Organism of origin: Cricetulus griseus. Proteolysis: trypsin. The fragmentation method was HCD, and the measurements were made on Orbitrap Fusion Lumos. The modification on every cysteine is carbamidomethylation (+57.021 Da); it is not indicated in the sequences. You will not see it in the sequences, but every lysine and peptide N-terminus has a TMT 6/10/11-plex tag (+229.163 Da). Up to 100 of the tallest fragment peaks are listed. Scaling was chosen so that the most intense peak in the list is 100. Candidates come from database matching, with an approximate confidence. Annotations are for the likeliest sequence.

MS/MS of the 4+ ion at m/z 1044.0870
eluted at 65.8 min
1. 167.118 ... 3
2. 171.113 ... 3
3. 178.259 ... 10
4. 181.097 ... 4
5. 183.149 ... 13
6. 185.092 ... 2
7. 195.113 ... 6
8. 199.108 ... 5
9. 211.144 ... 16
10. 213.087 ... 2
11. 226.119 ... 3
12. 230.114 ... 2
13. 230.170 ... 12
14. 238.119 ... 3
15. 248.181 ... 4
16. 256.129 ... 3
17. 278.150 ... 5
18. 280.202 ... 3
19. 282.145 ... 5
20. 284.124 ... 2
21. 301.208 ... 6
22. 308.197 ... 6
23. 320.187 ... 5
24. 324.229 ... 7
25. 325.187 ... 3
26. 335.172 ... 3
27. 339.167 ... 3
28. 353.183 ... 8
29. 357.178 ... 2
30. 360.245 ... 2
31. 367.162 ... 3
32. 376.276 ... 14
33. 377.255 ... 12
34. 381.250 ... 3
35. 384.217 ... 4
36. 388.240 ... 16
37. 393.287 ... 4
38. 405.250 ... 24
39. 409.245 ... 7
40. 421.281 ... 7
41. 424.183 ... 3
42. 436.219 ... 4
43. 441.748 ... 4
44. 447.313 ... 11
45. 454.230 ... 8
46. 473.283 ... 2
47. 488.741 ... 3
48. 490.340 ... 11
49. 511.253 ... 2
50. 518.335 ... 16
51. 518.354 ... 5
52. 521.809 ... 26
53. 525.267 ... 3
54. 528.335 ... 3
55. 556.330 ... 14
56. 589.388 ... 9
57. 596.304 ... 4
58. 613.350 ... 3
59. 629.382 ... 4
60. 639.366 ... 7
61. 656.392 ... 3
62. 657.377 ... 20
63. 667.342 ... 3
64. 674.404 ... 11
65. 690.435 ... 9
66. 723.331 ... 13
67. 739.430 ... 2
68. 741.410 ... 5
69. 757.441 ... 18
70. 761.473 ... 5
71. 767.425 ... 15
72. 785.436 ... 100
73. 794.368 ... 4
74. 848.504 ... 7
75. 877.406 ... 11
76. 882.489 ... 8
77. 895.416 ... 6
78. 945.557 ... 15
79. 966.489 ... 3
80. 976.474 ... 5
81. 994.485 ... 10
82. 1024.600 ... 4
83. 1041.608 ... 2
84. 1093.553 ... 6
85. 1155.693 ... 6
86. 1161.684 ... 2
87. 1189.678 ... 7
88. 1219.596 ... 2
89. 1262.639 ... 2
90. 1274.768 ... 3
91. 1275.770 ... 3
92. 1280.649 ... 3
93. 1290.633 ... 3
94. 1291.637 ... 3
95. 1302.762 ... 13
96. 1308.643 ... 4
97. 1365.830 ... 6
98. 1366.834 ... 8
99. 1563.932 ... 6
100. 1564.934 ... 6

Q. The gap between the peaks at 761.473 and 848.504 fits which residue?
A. Between the peaks lies a gap of 87.031, matching serine (S), for which the residue mass is 87.032.

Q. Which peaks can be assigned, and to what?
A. 167.12 = int. PP-CO | 171.11 = int. PT-CO | 181.10 = int. PT-H2O | 183.15 = int. PL-CO | 185.09 = int. SP | 195.11 = int. PP | 199.11 = int. PT | 211.14 = int. PL | 213.09 = int. PD | 226.12 = int. QP | 230.11 = int. TQ | 230.17 = cleaved tag | 238.12 = int. SPA-H2O | 256.13 = int. SPA | 282.15 = int. PPS | 284.12 = int. PDA | 301.21 = b1 | 308.20 = int. PPL | 324.23 = int. PLL | 353.18 = int. PPSA | 357.18 = int. SPAT | 360.25 = a2 | 376.28 = y1 | 388.24 = b2 | 405.25 = int. PPPL | 409.25 = int. PTPL | 421.28 = int. PPLL | 447.31 = y2 | 454.23 = int. PPSAT | 473.28 = y8++ | 511.25 = int. PPSATG | 518.34 = int. PPPLL | 518.35 = y3 | 521.81 = y9++ | 525.27 = int. PPSATA | 528.34 = a4 | 556.33 = b4 | 589.39 = y4 | 629.38 = a5 | 639.37 = b5-H2O | 657.38 = b5 | 690.44 = y5 | 757.44 = a6 | 761.47 = y6 | 767.43 = b6-H2O | 785.44 = b6 | 848.50 = y7 | 882.49 = b7 | 945.56 = y8 | 1024.60 = y9-H2O | 1155.69 = y10 | 1161.68 = a10 | 1189.68 = b10 | 1274.77 = a11 | 1275.77 = a11 13C | 1302.76 = b11 | 1365.83 = y12 | 1366.83 = y12 13C | 1563.93 = y14 | 1564.93 = y14 13C

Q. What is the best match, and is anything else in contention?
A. ASPATQPPPLLPPSATGPDATVVGSAPTPLLPPSATAAAK - 0.99

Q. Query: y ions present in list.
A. y1, y2, y3, y4, y5, y6, y7, y8, y9, y10, y12 and y14.

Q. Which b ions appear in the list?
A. b1, b2, b4, b5, b6, b7, b10 and b11.

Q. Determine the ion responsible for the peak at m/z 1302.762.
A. The peak at m/z 1302.762 is b11: the first 11 residues (ASPATQPPPLL), charge 1+.

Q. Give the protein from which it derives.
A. KH domain-containing, RNA-binding, signal transduction-associated protein 1 (Khdrbs1, G3H953), residues 57 to 96.